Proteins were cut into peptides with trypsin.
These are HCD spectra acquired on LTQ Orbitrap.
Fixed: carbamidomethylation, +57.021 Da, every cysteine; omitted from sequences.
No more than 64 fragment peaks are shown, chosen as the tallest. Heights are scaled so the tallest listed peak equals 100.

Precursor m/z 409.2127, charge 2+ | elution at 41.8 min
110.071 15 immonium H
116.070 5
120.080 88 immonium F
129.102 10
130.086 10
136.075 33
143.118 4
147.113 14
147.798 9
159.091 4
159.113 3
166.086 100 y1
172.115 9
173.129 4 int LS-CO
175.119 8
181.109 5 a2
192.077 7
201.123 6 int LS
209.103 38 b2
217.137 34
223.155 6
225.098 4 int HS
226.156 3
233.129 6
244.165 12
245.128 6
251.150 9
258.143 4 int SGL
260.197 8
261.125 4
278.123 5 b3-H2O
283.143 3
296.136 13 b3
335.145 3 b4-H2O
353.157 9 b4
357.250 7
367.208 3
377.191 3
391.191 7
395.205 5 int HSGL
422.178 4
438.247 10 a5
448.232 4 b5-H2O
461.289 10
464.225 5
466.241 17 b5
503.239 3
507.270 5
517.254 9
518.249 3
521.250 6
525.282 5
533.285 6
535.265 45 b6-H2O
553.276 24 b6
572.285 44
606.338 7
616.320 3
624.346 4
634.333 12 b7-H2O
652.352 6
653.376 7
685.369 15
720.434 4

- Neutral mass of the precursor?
  M = (m/z − 1.00728) × 2 = 816.411 Da.

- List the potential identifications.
  AHSGLSVF (confidence 0.99)